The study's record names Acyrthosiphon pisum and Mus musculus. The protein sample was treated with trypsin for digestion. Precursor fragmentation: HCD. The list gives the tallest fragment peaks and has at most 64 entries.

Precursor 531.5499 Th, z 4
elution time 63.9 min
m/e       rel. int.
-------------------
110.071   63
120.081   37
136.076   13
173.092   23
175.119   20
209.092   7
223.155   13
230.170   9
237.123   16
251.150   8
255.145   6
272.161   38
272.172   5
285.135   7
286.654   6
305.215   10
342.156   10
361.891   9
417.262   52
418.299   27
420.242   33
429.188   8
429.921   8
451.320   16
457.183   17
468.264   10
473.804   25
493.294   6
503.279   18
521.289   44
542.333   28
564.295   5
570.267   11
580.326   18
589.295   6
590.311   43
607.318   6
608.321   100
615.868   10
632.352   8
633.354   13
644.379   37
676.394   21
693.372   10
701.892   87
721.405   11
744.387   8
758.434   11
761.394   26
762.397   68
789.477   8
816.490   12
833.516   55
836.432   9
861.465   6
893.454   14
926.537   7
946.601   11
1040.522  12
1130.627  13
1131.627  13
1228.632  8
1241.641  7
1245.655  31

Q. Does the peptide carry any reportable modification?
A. Yes, the peptide has a TMTpro tag on the N-terminus, deamidation on N5 and a TMTpro tag on K11.

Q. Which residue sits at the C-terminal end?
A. Arginine, written R.

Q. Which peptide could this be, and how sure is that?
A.
- [TMTpro]-DTSLN[Deamidated]GFHIPK[TMTpro]ER (almost certain)

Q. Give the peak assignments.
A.
y1 +R: 175.119
y4 +PK[TMTpro]E: 833.516
y4²⁺: 417.262
y5 +I: 946.601
y5²⁺: 473.804
y6²⁺ +H: 542.333
y6³⁺: 361.891
y7²⁺ +F: 615.868
y8²⁺ +G: 644.379
y8³⁺: 429.921
y9²⁺ +N[Deamidated]: 701.892
y9³⁺: 468.264
y10²⁺ +L: 758.434
b1 +[TMTpro]-D: 420.242
b2 +T: 521.289
b3 +S: 608.321
b4 +L: 721.405
b5 +N[Deamidated]: 836.432
b6 +G: 893.454
b7 +F: 1040.522
b8²⁺ +H: 589.295
y4-NH3: 816.490
y9-NH3²⁺: 693.372
b2-H2O: 503.279
b3-H2O: 590.311
a2: 493.294
a3: 580.326
internal HI-CO: 223.155
internal HI: 251.150
internal FH: 285.135
internal GFH: 342.156
internal N[Deamidated]GFH: 457.183
immonium H: 110.071
immonium F: 120.081
intact tag: 305.215